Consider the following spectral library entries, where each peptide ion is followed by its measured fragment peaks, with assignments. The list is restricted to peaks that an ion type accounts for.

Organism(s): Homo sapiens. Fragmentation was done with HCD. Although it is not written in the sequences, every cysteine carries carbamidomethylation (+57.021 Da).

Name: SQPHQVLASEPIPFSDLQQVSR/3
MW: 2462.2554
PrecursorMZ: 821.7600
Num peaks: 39
175.119 90 y1
183.149 138 internal PI-28
201.123 51 internal DL-28
211.145 57 internal PI
216.097 65 b2
217.133 155 internal PF-28
229.117 56 internal DL
235.118 45 internal PH
245.128 114 internal PF
262.150 56 y2
314.133 75 internal SEP
363.177 52 internal QPH
447.185 62 internal PFSD
489.277 54 y4
575.330 69 internal PHQVL
578.267 75 b5
578.790 56 b11-18^2
580.295 78 y10-17^2
588.803 471 y10^2
617.337 81 y5
646.364 56 internal PHQVLA
677.337 147 b6
730.419 134 y6
790.421 117 b7
844.433 52 b8-17
845.445 115 y7
861.456 192 b8
930.485 57 b9-18
932.478 328 y8
934.495 55 y17-18^2
948.486 71 b9
1059.528 159 b10-18
1061.538 50 y9-18
1077.529 217 b10
1079.546 190 y9
1176.600 999 y10
1287.664 146 b12
1386.738 59 y12
1387.734 76 y12 iso1
P(correct): 99%